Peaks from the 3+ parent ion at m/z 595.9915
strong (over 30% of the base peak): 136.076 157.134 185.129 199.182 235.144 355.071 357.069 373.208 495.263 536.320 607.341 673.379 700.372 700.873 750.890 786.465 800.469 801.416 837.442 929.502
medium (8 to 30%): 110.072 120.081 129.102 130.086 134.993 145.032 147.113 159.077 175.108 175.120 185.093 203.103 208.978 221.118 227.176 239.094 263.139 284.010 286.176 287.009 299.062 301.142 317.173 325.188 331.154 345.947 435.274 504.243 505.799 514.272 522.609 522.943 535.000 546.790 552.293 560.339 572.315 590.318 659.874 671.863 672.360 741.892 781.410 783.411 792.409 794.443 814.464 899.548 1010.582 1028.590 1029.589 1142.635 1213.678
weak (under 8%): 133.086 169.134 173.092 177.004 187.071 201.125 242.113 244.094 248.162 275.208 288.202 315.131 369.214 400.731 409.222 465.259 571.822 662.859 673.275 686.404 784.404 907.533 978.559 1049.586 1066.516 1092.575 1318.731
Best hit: IATTGEANELLHTFLR
Assignment confidence: confident, 99%
Modifications: none
Chemical formula: C79H128N22O25
Calculated mass: 1784.9421 Da
Mass error: +5.9 ppm
Matched intensity: 54%
Bonds covered: 14 of 15
Organism: Homo sapiens
Order taken from the database: I1-A2
Peak labels: immonium H 110.072 | immonium F 120.081 | a2 157.134 | internal-TG 159.077 | internal-AT 173.092 | internal-TT-CO 175.108 | y1 175.120 | internal-TT-H2O 185.093 | b2 185.129 | internal-GE 187.071 | internal-LL-CO 199.182 | internal-TT 203.103 | internal-LL 227.176 | internal-NE 244.094 | b3 286.176 | y2 288.202 | internal-EAN 315.131 | b4-H2O 369.214 | y3 435.274 | y8-H2O++ 505.799 | y4 536.320 | y9++ 571.822 | prec-NH3+++ 590.318 | y10++ 607.341 | y11-H2O++ 662.859 | y11++ 671.863 | y11++ isotope 672.360 | y5 673.379 | y12++ 700.372 | y12++ isotope 700.873 | y13-H2O++ 741.892 | y13++ 750.890 | y6 786.465 | y14-H2O++ 792.409 | y14++ 801.416 | y7 899.548 | y8-H2O 1010.582 | y8 1028.590 | y8 isotope 1029.589 | y9 1142.635 | y10 1213.678

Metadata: Species of origin: Homo sapiens. Proteolytic enzyme: trypsin. For these spectra the fragmentation method was HCD.